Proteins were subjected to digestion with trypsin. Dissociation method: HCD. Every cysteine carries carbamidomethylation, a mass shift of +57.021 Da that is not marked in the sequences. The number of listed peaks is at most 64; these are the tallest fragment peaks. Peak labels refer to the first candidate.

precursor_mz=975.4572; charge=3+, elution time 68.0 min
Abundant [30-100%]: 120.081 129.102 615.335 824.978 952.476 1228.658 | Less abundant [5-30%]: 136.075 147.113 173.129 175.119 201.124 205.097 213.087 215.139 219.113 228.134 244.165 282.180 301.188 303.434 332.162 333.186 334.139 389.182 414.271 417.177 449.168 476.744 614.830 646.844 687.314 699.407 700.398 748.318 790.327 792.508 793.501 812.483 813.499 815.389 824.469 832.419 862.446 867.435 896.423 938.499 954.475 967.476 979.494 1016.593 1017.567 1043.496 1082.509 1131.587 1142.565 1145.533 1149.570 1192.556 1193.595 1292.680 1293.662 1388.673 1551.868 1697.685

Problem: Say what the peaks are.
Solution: y12 (1228.66) | immonium F (120.08) | y1-H2O (129.10) | y12 2+ isotope (615.34) | y2 (244.17) | y7 (699.41) | y12 2+ (614.83) | y4 (414.27) | y10 (1016.59) | y1 (147.11) | y8 (812.48) | b3 (334.14) | b7 (748.32) | y19 2+ (967.48) | y11 (1131.59) | y3 (301.19) | b2 (205.10) | b15-H2O 2+ (790.33) | b4 (449.17) | int PDGF (417.18)

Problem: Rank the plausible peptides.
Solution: FGEDGEIKDGDM(+15.99)ETGVPDGFLGLDIGPK
Certainty: 99%

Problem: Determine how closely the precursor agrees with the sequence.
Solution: Referenced to the computed m/z of 975.4551, the error is +2.2 ppm.

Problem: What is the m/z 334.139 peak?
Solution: The peak at m/z 334.139 comes from b3, that is, the first 3 residues (FGE), charge 1+.

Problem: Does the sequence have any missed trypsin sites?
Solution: The missed-cleavage count is 1, with no cut after K8.

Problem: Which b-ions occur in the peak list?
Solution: b2, b3, b4 and b7.